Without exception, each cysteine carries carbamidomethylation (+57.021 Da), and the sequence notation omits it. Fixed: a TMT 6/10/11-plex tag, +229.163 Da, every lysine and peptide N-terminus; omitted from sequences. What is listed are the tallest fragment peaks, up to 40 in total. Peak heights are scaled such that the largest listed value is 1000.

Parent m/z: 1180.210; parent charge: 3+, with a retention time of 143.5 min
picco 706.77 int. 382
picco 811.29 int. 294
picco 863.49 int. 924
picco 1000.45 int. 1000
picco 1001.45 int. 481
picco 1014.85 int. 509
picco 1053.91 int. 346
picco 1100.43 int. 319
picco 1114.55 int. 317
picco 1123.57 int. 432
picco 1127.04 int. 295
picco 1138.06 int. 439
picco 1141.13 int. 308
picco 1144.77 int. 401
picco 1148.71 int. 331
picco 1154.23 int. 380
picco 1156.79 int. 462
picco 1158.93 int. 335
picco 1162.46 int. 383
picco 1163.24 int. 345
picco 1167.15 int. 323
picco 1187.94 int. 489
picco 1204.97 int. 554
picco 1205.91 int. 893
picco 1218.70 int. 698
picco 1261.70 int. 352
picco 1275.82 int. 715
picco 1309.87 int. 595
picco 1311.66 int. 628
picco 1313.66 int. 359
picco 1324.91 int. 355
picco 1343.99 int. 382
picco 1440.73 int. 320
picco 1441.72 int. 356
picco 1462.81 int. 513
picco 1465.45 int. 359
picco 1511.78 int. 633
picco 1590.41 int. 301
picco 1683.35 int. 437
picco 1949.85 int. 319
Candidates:
- NTFIGTPYWMAPEVIACDENPDATYDYR [0.90]
Theoretical neutral mass: 3537.6060 Da; Backbone bonds with an ion: 7 of 27; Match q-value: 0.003; Observed mass: 3537.608 Da; Residues whose order the peaks leave open: N1-T6, P7-Y8, W9-M10, P12-D18, P21-R28
Assigned peaks: b_6 (863.49); y_8 (1000.45); y_8 13C (1001.45); y_17 2+ (1014.85); y_9 (1114.55); b_8 (1123.57); b_18 2+ (1148.71); b_21-H2O 2+ or b_9 (1309.87); b_10 (1440.73); b_10 13C (1441.72); b_11 (1511.78)

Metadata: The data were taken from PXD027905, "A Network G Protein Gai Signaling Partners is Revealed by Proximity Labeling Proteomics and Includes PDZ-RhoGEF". Source organism: Homo sapiens. Protein digestion was performed with trypsin. The measurements used Orbitrap Fusion as the mass spectrometer and CID for fragmentation. The fragment scans are low resolution (about ±0.5 m/z).